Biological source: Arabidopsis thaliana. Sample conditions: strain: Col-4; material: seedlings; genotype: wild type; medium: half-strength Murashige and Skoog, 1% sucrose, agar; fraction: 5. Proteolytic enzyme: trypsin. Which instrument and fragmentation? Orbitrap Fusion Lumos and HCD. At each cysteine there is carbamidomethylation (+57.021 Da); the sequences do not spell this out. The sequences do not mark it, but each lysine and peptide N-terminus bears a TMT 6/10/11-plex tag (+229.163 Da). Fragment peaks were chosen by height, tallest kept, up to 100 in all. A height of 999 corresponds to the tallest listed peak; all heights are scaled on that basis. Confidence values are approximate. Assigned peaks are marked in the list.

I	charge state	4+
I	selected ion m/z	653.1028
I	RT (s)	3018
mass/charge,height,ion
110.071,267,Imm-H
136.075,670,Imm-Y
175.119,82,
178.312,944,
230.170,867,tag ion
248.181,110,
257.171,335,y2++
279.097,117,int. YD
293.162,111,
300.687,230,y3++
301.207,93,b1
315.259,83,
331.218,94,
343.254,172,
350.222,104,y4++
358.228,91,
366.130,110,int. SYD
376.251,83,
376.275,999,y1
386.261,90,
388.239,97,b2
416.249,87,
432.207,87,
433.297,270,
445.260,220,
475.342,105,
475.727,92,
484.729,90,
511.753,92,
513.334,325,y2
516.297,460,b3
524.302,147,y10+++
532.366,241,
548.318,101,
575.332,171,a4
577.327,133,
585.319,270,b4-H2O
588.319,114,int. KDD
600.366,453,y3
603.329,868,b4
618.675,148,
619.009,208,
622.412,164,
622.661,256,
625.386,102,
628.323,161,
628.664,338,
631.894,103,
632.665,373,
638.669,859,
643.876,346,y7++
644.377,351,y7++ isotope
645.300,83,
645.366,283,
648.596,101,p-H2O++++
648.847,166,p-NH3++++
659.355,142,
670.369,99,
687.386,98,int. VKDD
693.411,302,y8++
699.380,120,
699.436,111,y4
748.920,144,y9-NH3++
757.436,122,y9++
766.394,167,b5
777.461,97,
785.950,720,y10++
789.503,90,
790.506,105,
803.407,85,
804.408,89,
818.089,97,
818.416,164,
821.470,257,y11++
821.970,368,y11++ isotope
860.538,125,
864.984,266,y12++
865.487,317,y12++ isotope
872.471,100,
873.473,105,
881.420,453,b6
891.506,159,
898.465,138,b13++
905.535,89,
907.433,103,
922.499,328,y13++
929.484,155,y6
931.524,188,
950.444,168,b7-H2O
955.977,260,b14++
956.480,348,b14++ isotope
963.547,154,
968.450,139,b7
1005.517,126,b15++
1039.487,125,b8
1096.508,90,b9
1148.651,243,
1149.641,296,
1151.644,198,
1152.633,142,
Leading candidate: ASQSYDSAGQVKDDVSHK [0.99]
Modified residues: only the fixed ones; Molecular formula: C103[13C]12H184N27[15N]3O38; Calculated mass: 2608.3701 Da; Cleavages seen: 17 of 17; Observed mass: 2608.382 Da; Order not shown by the fragments: none